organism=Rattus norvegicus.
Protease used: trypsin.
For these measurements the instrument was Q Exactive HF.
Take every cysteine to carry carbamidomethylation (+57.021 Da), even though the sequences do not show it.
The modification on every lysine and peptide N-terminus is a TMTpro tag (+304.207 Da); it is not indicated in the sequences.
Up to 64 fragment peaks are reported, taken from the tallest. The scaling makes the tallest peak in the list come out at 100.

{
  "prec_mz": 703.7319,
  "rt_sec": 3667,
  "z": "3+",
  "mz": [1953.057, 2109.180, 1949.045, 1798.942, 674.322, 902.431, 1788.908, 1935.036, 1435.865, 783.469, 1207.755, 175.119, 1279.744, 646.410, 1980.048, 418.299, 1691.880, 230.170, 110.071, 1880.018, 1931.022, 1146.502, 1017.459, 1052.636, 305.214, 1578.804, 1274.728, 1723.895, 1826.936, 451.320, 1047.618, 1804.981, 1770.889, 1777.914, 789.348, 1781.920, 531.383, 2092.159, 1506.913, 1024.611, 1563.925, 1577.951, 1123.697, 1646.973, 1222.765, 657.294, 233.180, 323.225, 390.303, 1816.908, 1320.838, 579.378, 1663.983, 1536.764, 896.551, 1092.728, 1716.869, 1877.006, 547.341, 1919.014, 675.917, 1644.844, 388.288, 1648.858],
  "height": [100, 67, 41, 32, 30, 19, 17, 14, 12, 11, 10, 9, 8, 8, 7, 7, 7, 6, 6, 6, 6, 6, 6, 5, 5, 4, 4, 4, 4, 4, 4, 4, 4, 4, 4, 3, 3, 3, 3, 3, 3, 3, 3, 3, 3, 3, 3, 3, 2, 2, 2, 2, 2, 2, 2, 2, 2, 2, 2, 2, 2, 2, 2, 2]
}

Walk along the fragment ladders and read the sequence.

The 3+ precursor ion, m/z 703.7319, has neutral mass 2108.174 Da.

y ladder (C-terminus first), start = water + proton (19.018):
y1 175.119: +156.101 = R
y? 674.322: +499.203 = a stretch that the mass alone does not identify
y? 789.348: +115.026 = D
y? 902.431: +113.083 = L/I
y? 1017.459: +115.028 = D
y? 1146.502: +129.043 = E
y? 1578.804: +432.302 = K(+304.21)
y? 1691.880: +113.076 = L/I
Intact peptide (MH+) less the final y ion: 417.30 = L/I with the terminal +304.21

Starting from a proton (1.007), the b series reads from the N-terminus:
b1 418.299: +417.292 = L/I with the terminal +304.21
b2 531.383: +113.084 = L/I
b4 1092.728: +561.345 = possibly E + K(+304.21) (order not shown)
b5 1207.755: +115.027 = D
b6 1320.838: +113.083 = L/I
b7 1435.865: +115.027 = D
b8 1563.925: +128.060 = Q

From b 1563.925, y 175.119 and the neutral mass: 371.14 = a stretch that the mass alone does not identify

Putting the steps together: LLKEDLDQ{371.14}R. This is not a full sequence. Mass does not tell L from I, so L stands for either.

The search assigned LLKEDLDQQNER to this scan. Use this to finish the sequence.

371.14 Da is QNE, whose residues add up to 371.144.
Peptide mass: 2108.172 Da (calculated).

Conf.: secure
Annotation:
175.119 → y1
305.214 → tag ion
390.303 → a1
418.299 → b1
531.383 → b2
657.294 → y5-NH3
674.322 → y5
789.348 → y6
902.431 → y7
1017.459 → y8
1092.728 → b4
1146.502 → y9
1207.755 → b5
1320.838 → b6
1435.865 → b7
1563.925 → b8
1578.804 → y10
1691.880 → y11
2109.180 → precursor